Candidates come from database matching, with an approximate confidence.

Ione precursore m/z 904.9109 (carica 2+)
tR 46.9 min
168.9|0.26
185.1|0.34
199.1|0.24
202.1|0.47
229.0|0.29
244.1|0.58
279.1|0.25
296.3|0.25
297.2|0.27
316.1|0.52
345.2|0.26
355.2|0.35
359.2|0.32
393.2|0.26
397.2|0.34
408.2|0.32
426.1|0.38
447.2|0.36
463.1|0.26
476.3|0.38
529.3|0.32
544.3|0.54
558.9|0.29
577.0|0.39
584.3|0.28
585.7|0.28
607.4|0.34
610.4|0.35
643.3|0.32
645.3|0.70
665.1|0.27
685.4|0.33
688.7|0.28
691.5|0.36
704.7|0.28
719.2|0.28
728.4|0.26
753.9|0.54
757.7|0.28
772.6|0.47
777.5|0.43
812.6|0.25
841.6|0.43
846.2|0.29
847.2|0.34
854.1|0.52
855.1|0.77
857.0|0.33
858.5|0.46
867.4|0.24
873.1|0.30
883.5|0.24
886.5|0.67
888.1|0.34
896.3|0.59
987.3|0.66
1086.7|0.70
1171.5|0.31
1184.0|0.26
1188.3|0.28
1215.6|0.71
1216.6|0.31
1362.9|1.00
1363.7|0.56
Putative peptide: SNNMFEVENVTFSYK, probability 99%
Elemental formula: C80H117N19O27S
Calculated monoisotopic mass: 1807.8087 Da
Intensity explained: 32%
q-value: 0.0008
Protein: ABC transporter related (Ccel_0789, B8I810)
Residues: 2-16
Protein's organism: Ruminiclostridium cellulolyticum
Order not shown by the fragments: S1-N2, N9-V10, S13-K15
Assigned peaks:
168.9|0.26 (unknown)
185.1|0.34 (unknown)
199.1|0.24 (unknown)
202.1|0.47 (b(2))
229.0|0.29 (unknown)
244.1|0.58 (unknown)
279.1|0.25 (unknown)
296.3|0.25 (unknown)
297.2|0.27 (unknown)
316.1|0.52 (b(3))
345.2|0.26 (unknown)
355.2|0.35 (unknown)
359.2|0.32 (unknown)
393.2|0.26 (unknown)
397.2|0.34 (y(3))
408.2|0.32 (unknown)
426.1|0.38 (unknown)
447.2|0.36 (b(4))
463.1|0.26 (unknown)
476.3|0.38 (unknown)
529.3|0.32 (unknown)
544.3|0.54 (y(4))
558.9|0.29 (unknown)
577.0|0.39 (unknown)
584.3|0.28 (unknown)
585.7|0.28 (unknown)
607.4|0.34 (unknown)
610.4|0.35 (unknown)
643.3|0.32 (unknown)
645.3|0.70 (y(5))
665.1|0.27 (unknown)
685.4|0.33 (unknown)
688.7|0.28 (unknown)
691.5|0.36 (unknown)
704.7|0.28 (unknown)
719.2|0.28 (unknown)
728.4|0.26 (unknown)
753.9|0.54 (unknown)
757.7|0.28 (unknown)
772.6|0.47 (unknown)
777.5|0.43 (unknown)
812.6|0.25 (unknown)
841.6|0.43 (unknown)
846.2|0.29 (unknown)
847.2|0.34 (unknown)
854.1|0.52 (unknown)
855.1|0.77 (unknown)
857.0|0.33 (unknown)
858.5|0.46 (y(7))
867.4|0.24 (unknown)
873.1|0.30 (unknown)
883.5|0.24 (unknown)
886.5|0.67 (unknown)
888.1|0.34 (unknown)
896.3|0.59 (p-H2O 2+)
987.3|0.66 (y(8))
1086.7|0.70 (y(9))
1171.5|0.31 (unknown)
1184.0|0.26 (unknown)
1188.3|0.28 (unknown)
1215.6|0.71 (y(10))
1216.6|0.31 (y(10) 13C)
1362.9|1.00 (y(11))
1363.7|0.56 (y(11) 13C)

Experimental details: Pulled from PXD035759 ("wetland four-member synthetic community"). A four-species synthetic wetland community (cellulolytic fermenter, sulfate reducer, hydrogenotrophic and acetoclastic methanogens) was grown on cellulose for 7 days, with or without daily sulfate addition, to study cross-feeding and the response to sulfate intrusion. Experimental condition: organism: Ruminiclostridium cellulolyticum + Desulfovibrio vulgaris + Methanospirillum hungatei + Methanosaeta concilii; strain: H10 + Hildenborough + JF-1 + GP6; material: cells (quad-culture cell pellet); medium: modified VM medium with 10 g/L cellulose. Cleavage enzyme: trypsin. Fragmentation was carried out by HCD, with LTQ Orbitrap Elite as the instrument. Fragment m/z values are accurate only to about 0.5.